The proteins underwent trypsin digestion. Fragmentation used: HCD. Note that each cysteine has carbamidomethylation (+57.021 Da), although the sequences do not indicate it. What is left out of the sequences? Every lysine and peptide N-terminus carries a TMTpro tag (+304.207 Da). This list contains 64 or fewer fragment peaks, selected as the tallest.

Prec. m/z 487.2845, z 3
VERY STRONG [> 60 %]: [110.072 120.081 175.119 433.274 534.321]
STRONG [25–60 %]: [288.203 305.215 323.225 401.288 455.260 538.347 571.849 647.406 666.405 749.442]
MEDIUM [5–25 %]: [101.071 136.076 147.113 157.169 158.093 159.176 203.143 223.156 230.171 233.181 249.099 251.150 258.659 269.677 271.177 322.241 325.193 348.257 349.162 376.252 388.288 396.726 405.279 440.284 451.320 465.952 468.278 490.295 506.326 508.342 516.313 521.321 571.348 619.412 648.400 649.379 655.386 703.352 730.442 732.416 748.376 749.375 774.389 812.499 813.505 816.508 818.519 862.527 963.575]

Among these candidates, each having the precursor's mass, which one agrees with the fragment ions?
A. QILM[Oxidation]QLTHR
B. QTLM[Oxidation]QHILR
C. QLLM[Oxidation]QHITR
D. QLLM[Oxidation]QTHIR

Answer: B
Matches among the b and y ions: 2 for A, 9 for B, 2 for C and 3 for D.

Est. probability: 99%
Interpreted peaks: y1+ at 175.119 | y2+ at 288.203 | y3+ at 401.288 | y4+ at 538.347 | y4++ at 269.677 | y5+ at 666.405 | b1+ at 433.274 | b2+ at 534.321 | b3+ at 647.406 | y1-NH3+ at 158.093 | y2-NH3+ at 271.177 | y4-NH3+ at 521.321 | y5-NH3+ at 649.379 | y5-NH3++ at 325.193 | y6-CH4SO+ at 749.442 | y7-CH4SO+ at 862.527 | y8-CH4SO+ at 963.575 | b2-H2O+ at 516.313 | b4-CH4SO+ at 730.442 | a1+ at 405.279 | a2+ at 506.326 | a3+ at 619.412 | precursor-CH4SO+++ at 465.952 | internal HI-CO at 223.156 | internal HI at 251.150 | imm. Q at 101.071 | imm. H at 110.072 | intact tag at 305.215